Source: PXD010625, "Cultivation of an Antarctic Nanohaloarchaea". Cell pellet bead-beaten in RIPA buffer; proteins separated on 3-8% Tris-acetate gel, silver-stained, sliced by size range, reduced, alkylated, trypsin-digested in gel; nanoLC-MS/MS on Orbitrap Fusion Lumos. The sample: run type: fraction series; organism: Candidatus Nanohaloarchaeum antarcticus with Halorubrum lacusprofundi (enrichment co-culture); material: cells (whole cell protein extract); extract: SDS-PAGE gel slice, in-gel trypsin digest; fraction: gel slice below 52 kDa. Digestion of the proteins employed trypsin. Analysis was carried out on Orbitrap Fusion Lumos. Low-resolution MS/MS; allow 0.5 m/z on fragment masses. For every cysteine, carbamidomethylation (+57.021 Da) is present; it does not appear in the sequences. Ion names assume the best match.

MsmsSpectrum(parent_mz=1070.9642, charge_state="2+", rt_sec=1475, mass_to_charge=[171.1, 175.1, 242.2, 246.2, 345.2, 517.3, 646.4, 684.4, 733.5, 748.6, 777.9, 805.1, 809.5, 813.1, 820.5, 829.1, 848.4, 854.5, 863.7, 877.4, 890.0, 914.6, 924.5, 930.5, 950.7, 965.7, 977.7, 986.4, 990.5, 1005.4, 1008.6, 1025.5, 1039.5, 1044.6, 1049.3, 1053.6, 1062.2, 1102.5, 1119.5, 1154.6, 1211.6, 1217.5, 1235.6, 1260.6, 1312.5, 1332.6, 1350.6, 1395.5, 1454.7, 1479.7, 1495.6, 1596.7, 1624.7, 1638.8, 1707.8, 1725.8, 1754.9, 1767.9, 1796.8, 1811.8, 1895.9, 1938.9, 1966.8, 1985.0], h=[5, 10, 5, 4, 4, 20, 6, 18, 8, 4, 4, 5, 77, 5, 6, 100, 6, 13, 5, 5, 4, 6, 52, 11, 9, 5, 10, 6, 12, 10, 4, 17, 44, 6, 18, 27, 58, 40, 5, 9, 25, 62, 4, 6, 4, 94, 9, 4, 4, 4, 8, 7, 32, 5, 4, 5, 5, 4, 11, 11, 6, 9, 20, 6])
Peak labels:
171.1: b2
175.1: y1
242.2: b3
246.2: y2
345.2: y3
517.3: y5
646.4: y6
684.4: y12++
809.5: y7
829.1: y14++
854.5: b16-H2O++
877.4: y15-H2O++
924.5: y8
930.5: b9
950.7: y17++
1039.5: y9
1062.2: p-H2O++
1102.5: b11
1154.6: y10
1211.6: y11
1217.5: b12
1332.6: b13
1350.6: y12-NH3
1479.7: y13-NH3
1495.6: b14
1596.7: a15
1624.7: b15
1638.8: y14-H2O
1707.8: b16-H2O
1725.8: b16
1754.9: y15-NH3
1796.8: b17
1811.8: y16-NH3
1895.9: b18
1938.9: a19
1966.8: b19
Likeliest peptide: AVAAGDCERGDDDYETAVAR - very strong
Chemical formula: C85H133N27O36S | Intensity explained: 79% | Bond coverage: 15 of 19 | Precursor neutral mass: 2139.914 Da | Stretches of unproven order: A1-V2, A4-D6, C7-E8